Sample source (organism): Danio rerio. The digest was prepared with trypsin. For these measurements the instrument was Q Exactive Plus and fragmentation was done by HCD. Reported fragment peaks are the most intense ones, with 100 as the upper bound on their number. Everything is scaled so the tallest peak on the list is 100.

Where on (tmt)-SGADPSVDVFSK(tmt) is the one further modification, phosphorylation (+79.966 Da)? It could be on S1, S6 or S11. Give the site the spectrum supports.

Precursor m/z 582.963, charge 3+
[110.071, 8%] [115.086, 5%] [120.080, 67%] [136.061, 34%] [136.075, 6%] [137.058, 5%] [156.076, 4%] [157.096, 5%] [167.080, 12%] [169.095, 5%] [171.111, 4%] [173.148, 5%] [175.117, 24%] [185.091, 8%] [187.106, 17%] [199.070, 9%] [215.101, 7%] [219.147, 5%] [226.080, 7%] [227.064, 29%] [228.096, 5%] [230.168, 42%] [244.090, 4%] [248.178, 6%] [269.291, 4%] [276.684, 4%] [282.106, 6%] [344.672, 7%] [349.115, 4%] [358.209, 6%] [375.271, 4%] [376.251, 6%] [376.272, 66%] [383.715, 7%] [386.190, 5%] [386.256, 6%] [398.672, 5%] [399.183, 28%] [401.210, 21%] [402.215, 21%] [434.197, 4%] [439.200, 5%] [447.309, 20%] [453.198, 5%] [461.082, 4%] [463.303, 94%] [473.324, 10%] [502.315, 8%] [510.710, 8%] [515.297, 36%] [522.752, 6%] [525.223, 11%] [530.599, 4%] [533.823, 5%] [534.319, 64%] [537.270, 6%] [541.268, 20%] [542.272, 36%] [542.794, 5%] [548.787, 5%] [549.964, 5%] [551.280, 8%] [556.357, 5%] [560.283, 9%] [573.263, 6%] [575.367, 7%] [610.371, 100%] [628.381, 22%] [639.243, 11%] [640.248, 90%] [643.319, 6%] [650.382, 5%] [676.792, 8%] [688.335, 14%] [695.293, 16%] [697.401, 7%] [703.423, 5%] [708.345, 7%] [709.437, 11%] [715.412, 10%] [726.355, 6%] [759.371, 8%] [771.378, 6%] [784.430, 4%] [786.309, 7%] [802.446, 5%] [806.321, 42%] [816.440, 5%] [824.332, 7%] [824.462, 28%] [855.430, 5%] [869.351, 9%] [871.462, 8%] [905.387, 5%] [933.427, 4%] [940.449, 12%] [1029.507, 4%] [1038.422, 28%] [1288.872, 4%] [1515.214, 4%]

The ions b3 at 525.223 and b4 at 640.248 fit S1 and not S6. The ion evidence from y2 at 463.303, y3 at 610.371 and b4 at 640.248 matches a modified S1 and not a modification on S11. The site is S1: (tmt)-S(ph)GADPSVDVFSK(tmt).

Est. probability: 99%
Peak annotations:
imm(F): 120.080
internal PS-28: 157.096
internal PS-18: 167.080
internal SV-18: 169.095
internal PS: 185.091
internal SV: 187.106
internal VD: 215.101
intact tag: 230.168
internal GAD: 244.090
y1: 376.272
internal DPSV: 399.183
y2: 463.303
b3: 525.223
b4-98: 542.272
y3: 610.371
b4: 640.248
y4: 709.437
b6-98: 726.355
b6-18: 806.321
b6: 824.332
y5: 824.462
b7-18: 905.387
b8-98: 940.449
b8: 1038.422